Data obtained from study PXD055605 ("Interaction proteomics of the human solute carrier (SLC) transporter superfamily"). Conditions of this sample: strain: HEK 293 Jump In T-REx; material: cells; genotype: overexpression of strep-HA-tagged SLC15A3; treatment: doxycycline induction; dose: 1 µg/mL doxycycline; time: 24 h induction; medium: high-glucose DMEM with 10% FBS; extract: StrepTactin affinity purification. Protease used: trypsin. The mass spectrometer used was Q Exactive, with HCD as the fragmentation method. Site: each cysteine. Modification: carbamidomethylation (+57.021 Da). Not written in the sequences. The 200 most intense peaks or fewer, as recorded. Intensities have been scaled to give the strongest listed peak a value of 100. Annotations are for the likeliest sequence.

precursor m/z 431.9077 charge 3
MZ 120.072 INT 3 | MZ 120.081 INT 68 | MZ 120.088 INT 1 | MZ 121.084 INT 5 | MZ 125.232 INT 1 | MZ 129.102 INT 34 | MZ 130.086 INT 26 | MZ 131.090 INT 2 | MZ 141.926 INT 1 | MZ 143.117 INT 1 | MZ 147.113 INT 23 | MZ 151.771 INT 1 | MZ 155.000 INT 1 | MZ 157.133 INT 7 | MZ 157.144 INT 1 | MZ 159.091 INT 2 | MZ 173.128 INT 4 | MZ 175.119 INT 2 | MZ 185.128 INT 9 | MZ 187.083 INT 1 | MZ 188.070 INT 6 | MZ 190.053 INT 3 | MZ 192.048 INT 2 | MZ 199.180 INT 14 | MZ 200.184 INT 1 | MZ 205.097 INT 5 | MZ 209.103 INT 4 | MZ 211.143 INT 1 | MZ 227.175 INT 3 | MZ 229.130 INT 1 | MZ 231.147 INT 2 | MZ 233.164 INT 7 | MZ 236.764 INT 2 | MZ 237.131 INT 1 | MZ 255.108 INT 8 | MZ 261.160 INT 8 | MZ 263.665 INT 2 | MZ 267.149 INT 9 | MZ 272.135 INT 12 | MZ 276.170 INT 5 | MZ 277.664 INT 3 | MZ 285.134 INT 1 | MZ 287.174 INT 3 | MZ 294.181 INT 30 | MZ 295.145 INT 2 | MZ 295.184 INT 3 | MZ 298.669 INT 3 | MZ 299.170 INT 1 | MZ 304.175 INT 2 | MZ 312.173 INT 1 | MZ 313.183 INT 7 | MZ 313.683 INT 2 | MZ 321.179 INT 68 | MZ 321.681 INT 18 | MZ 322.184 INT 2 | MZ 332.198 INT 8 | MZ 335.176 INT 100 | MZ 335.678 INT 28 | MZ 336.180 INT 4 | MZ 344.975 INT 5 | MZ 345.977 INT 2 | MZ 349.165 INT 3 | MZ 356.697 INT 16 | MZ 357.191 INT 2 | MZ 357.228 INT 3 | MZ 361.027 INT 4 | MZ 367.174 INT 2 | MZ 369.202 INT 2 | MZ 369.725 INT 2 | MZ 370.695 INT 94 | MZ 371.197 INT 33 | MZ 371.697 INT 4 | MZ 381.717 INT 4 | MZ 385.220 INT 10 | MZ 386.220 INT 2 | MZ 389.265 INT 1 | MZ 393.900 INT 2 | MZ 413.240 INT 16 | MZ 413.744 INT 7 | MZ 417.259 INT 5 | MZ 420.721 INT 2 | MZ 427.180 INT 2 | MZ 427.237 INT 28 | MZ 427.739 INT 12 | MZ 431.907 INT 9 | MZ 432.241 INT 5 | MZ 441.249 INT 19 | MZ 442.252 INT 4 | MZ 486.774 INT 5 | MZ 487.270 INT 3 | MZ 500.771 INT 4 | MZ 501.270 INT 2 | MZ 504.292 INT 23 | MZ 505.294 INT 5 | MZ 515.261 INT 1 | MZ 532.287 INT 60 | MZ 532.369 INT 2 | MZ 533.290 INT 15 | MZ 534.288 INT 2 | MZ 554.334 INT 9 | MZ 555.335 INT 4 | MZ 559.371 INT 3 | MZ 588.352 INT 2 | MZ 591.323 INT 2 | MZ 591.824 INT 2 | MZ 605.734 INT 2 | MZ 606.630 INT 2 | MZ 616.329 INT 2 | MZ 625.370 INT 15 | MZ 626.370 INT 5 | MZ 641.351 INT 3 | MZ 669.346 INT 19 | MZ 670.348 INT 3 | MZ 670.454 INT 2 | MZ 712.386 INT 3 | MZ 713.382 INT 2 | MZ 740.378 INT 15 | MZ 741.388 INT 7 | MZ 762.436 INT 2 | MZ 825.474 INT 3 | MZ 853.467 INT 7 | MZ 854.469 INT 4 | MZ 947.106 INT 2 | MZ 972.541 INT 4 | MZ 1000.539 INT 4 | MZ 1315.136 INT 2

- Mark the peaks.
  147.113  y1+
294.181  y2+
441.249  y3+
554.334  y4+
625.370  y5+
381.717  y6++
272.135  b2+
385.220  b3+
532.287  b4+
669.346  b5+
335.176  b5++
740.378  b6+
370.695  b6++
853.467  b7+
427.237  b7++
1000.539  b8+
500.771  b8++
129.102  y1-H2O+
130.086  y1-NH3+
276.170  y2-H2O+
255.108  b2-NH3+
515.261  b4-NH3+
357.228  a3+
504.292  a4+
641.351  a5+
712.386  a6+
825.474  a7+
972.541  a8+
431.907  precursor+++
157.133  internal AL-CO
185.128  internal AL
209.103  internal HA
233.164  internal LF-CO
261.160  internal LF
267.149  internal FF-CO
285.134  internal FH
295.145  internal FF
332.198  internal ALF
417.259  internal RLF
120.081  immonium F
121.084  immonium F M+1
131.090  y1-NH3+ M+1
295.184  y2+ M+1
335.678  b5++ M+1
336.180  b5++ M+2
371.197  b6++ M+1
371.697  b6++ M+2
386.220  b3+ M+1
427.739  b7++ M+1
432.241  precursor+++ M+1
442.252  y3+ M+1
501.270  b8++ M+1
505.294  a4+ M+1
533.290  b4+ M+1
555.335  y4+ M+1
626.370  y5+ M+1
670.348  b5+ M+1
741.388  b6+ M+1
854.469  b7+ M+1

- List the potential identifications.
  DRLFHALFFK
Probability correct: 99%
Close rivals: none found

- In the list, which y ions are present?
  y1, y2, y3, y4, y5 and y6.

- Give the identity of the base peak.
  What appears at m/z 335.176 is b5++, namely the first 5 residues (DRLFH), charge 2+.

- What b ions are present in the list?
  b2, b3, b4, b5, b6, b7 and b8.

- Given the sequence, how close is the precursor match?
  The calculated m/z is 431.9083, so the error is -1.3 ppm.